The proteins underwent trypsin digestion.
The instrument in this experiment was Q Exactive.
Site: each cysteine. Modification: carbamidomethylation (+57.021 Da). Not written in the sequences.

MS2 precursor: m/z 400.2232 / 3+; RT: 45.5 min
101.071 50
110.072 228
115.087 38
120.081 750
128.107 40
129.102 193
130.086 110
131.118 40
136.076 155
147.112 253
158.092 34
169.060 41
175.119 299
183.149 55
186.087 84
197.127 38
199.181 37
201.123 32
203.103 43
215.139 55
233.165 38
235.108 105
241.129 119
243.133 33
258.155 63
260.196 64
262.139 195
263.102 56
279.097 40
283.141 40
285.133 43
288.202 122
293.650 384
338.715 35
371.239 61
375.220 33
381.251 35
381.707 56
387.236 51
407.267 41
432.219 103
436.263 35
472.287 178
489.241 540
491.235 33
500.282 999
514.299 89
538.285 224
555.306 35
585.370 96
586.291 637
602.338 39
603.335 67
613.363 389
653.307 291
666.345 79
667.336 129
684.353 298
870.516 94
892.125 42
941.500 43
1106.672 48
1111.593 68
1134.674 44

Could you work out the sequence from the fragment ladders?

For precursor m/z 400.2232 and charge 3+: neutral mass 1197.648 Da.

y ladder (C-terminus first), start = water + proton (19.018):
y1 175.119: +156.101 = R
y3 432.219: +257.100 = possibly A + W, or C(+57.02) + P, or E + Q (order not shown)
y4 489.241: +57.022 = G
y5 586.291: +97.050 = P
y(n) 941.500: +355.209 = a stretch of undetermined residues
Between the last y ion and the whole peptide (MH+): 257.16 = possibly E + K, or R + T (order not shown)

b series | from N-terminus | start H+ (1.007):
b2 258.155: +257.148 = possibly E + K, or R + T (order not shown)
b3 371.239: +113.084 = L/I
b4 500.282: +129.043 = E
b5 613.363: +113.081 = L/I

Putting the steps together: <gap 257.148>LELPG<gap 257.100>R. This is not a full sequence. Mass does not tell L from I, so L stands for either.

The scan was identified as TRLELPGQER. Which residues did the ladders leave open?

Gap 257.148 -> TR (257.149)
Gap 257.100 -> QE (257.101)
Peptide mass: 1197.647 Da (calculated).

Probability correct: 99%
Marked peaks: 175.119 (y1), 432.219 (y3), 489.241 (y4), 586.291 (y5), 293.650 (y5++), 941.500 (y8), 258.155 (b2), 371.239 (b3), 500.282 (b4), 613.363 (b5), 158.092 (y1-NH3), 285.133 (y5-NH3++), 241.129 (b2-NH3), 375.220 (b7-H2O++), 472.287 (a4), 585.370 (a5), 186.087 (int(GQ)), 215.139 (int(LE-CO)), 243.133 (int(LE)), 283.141 (int(PGQ)), 101.071 (Q immonium)